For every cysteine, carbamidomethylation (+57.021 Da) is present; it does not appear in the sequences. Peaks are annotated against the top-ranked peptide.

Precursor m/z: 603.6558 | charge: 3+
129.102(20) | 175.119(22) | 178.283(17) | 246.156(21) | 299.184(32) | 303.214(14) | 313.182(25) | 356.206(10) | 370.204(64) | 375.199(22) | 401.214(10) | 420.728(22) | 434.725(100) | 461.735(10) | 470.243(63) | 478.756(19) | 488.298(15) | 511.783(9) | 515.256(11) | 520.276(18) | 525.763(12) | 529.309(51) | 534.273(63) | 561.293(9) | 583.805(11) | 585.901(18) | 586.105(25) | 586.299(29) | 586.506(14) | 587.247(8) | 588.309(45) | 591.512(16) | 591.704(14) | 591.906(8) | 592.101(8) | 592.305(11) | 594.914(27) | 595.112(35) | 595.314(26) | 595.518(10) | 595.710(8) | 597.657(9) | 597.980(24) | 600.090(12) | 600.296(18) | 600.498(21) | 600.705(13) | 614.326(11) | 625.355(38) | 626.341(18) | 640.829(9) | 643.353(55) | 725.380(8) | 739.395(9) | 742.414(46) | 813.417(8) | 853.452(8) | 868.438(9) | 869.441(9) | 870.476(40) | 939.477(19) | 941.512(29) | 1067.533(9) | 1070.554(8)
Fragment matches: y2 +RK = 303.214; y4 +PE = 529.309; y5 +N = 643.353; y6 +V = 742.414; y7 +Q = 870.476; y8 +A = 941.512; y9 +E = 1070.554; b4 = 488.298; b5 +H = 625.355; b5^2 = 313.182; b6 +N = 739.395; b6^2 = 370.204; b7 +E = 868.438; b7^2 = 434.725; b8 +A = 939.477; b8^2 = 470.243; b9 +Q = 1067.533; b9^2 = 534.273; b10^2 +V = 583.805; b11^2 +N = 640.829; y1-H2O = 129.102; y7-NH3 = 853.452; b8-NH3^2 = 461.735; b9-NH3^2 = 525.763; p-H2O^3 = 597.657; p-NH3^3 = 597.980; b7 isotope = 869.441
Likeliest peptide: LRAFHNEAQVNPERK
Certainty: almost certain, 99%
Calculated monoisotopic mass: 1807.9442 Da
Matched intensity: 55%
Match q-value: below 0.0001
Measured neutral mass: 1807.946 Da

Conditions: Source species: Mus musculus. Adult mouse testis lysate in nondenaturing buffer; IP with anti-SMG6, anti-SMG7 or rabbit IgG on Dynabeads Protein G; washed; nanoLC (C18, 30 min gradient) Orbitrap MS with HCD data-dependent acquisition. Sample details: material: chromatoid body from testis; genotype: Smg6 germ-cell conditional knockout (Ngn3-Cre); extract: DDX4 immunoprecipitation (chromatoid body isolation). The sample was digested using trypsin. How were the spectra acquired? On LTQ Orbitrap Elite, using HCD.